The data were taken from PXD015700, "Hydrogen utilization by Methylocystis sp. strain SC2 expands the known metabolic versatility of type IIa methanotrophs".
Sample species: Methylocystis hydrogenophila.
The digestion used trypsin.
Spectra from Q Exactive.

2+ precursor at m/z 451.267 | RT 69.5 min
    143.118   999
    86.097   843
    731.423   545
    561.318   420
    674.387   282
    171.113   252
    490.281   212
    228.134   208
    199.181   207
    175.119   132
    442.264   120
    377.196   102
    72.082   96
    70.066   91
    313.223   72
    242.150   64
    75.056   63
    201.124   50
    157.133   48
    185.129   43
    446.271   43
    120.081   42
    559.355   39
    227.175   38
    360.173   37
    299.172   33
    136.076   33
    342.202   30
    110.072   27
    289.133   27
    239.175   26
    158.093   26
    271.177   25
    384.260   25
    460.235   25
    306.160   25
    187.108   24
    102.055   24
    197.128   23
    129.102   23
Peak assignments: 86.10 imm. L/I | 143.12 a2 | 157.13 internal-LA-CO | 158.09 y1-NH3 | 171.11 b2 | 175.12 y1 | 185.13 internal-LA | 228.13 b3 | 242.15 internal-GLA | 289.13 y2-NH3 | 306.16 y2 | 360.17 y3-NH3 | 377.20 y3 | 442.26 parent-H2O(2+) | 490.28 y4 | 561.32 y5 | 731.42 y7
Potential peptides:
1) GIGLAIAMR (prob. 0.99)
Elemental formula: C39H72N12O10S
Monoisotopic mass: 900.5215 Da
Explained intensity: 75%
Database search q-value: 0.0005
Neutral mass: 900.519 Da
Residues whose order the peaks leave open: G1-I2